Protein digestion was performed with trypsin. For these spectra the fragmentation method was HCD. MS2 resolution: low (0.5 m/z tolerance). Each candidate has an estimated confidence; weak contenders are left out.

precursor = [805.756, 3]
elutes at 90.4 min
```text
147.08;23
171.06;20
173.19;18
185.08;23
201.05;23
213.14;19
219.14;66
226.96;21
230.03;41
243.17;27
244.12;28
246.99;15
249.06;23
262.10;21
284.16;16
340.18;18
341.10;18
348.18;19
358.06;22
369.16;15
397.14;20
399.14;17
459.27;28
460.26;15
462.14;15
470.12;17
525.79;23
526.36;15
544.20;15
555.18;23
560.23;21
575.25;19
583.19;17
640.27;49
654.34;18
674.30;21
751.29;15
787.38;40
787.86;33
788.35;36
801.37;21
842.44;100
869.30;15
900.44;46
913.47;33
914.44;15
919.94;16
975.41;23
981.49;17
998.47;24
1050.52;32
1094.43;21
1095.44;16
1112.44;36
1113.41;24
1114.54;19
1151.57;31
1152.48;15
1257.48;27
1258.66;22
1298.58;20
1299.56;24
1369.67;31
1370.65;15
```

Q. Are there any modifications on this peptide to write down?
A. Nope.

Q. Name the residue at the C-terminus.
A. K, that is, lysine.

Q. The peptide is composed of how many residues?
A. 22 residues.

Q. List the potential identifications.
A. VFTTQELVQAFTHAPAVLEADK
ID confidence: near certain, 99%

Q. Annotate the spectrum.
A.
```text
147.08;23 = y1
171.06;20 = n/a
173.19;18 = n/a
185.08;23 = n/a
201.05;23 = n/a
213.14;19 = n/a
219.14;66 = a2
226.96;21 = n/a
230.03;41 = n/a
243.17;27 = n/a
244.12;28 = y2-H2O
246.99;15 = b2
249.06;23 = n/a
262.10;21 = y2
284.16;16 = n/a
340.18;18 = n/a
341.10;18 = n/a
348.18;19 = b3
358.06;22 = n/a
369.16;15 = n/a
397.14;20 = n/a
399.14;17 = n/a
459.27;28 = n/a
460.26;15 = n/a
462.14;15 = y4
470.12;17 = n/a
525.79;23 = y10²⁺
526.36;15 = n/a
544.20;15 = n/a
555.18;23 = n/a
560.23;21 = b5-NH3
575.25;19 = y5
583.19;17 = n/a
640.27;49 = n/a
654.34;18 = n/a
674.30;21 = y6
751.29;15 = n/a
787.38;40 = b14²⁺
787.86;33 = n/a
788.35;36 = n/a
801.37;21 = b7-H2O
842.44;100 = y8
869.30;15 = n/a
900.44;46 = b8-H2O
913.47;33 = y9
914.44;15 = y9 isotope
919.94;16 = y17²⁺
975.41;23 = n/a
981.49;17 = n/a
998.47;24 = n/a
1050.52;32 = y10
1094.43;21 = n/a
1095.44;16 = n/a
1112.44;36 = n/a
1113.41;24 = n/a
1114.54;19 = n/a
1151.57;31 = y11
1152.48;15 = y11 isotope
1257.48;27 = n/a
1258.66;22 = n/a
1298.58;20 = y12
1299.56;24 = n/a
1369.67;31 = y13
1370.65;15 = y13 isotope
```

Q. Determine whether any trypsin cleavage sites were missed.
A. Zero.